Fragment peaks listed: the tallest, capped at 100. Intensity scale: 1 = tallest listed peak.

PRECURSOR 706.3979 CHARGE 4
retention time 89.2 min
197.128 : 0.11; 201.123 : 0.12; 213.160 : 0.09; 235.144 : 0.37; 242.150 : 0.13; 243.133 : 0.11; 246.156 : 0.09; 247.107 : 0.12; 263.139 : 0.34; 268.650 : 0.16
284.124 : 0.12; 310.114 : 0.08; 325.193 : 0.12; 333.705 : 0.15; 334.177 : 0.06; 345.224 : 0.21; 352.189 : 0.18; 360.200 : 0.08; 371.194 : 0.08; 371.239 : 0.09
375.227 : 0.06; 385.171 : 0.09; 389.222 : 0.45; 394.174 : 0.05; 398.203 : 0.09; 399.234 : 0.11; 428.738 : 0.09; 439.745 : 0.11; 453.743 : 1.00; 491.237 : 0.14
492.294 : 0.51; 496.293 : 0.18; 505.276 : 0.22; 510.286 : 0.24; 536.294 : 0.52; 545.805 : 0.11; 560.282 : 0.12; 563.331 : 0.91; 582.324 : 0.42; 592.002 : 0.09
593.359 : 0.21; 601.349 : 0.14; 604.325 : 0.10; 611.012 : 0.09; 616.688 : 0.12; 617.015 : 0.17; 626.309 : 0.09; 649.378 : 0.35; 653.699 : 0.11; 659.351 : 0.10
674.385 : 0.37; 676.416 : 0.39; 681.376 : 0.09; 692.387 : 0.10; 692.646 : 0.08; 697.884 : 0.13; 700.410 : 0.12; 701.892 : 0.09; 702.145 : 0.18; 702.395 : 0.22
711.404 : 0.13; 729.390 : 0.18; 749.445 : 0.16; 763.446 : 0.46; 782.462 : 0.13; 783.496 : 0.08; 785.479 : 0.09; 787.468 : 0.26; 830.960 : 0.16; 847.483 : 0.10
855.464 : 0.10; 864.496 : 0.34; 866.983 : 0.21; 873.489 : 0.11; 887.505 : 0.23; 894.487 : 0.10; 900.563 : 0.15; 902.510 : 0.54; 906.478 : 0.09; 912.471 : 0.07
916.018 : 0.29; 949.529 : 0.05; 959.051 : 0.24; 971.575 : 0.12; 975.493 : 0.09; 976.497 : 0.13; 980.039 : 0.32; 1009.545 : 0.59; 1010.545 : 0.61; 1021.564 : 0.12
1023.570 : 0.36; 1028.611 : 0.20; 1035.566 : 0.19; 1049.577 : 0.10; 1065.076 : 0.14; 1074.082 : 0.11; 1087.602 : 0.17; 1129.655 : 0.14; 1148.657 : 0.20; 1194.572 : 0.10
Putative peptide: RLEHLQEIATLREALGQTSLAFVAR (possible, 50%); or RLEHIQEIATLREALGQTSLAFVAR (possible, 50%)
These differ only by I and L, which have the same mass.
Peak assignments under the best match:
| m/z | ion |
|---|---|
| 201.123 | internal-SL |
| 242.150 | internal-LQ |
| 243.133 | internal-LE |
| 246.156 | y2 |
| 268.650 | b4^2 |
| 325.193 | b5^2 |
| 345.224 | y3 |
| 371.194 | internal-LQE |
| 371.239 | a3 |
| 389.222 | b6^2 |
| 399.234 | b3 |
| 453.743 | b7^2 |
| 492.294 | y4 |
| 510.286 | b8^2 |
| 536.294 | b4 |
| 545.805 | b9^2 |
| 563.331 | y5 |
| 592.002 | b15^3 |
| 611.012 | b16^3 |
| 649.378 | b5 |
| 653.699 | b17^3 |
| 676.416 | y6 |
| 701.892 | prec-18^4 |
| 702.145 | prec-17^4 |
| 702.395 | prec-17^4 13C |
| 763.446 | y7 |
| 830.960 | b14^2 |
| 864.496 | y8 |
| 866.983 | y16^2 |
| 887.505 | b15^2 |
| 902.510 | y17^2 |
| 906.478 | b7 |
| 916.018 | b16^2 |
| 959.051 | y18^2 |
| 980.039 | b17^2 |
| 1021.564 | b18-18^2 |
| 1023.570 | y19^2 |
| 1049.577 | y10 |
| 1065.076 | b19-18^2 |
| 1074.082 | b19^2 |
| 1087.602 | y20^2 |

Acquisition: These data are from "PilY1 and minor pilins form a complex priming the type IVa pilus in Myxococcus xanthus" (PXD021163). The sample analysed here came from Myxococcus xanthus DK 1622. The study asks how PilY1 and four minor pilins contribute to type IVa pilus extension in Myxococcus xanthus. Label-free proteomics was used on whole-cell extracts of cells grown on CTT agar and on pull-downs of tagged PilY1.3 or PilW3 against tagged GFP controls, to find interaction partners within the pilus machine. enzyme=trypsin. Data were collected on Q Exactive.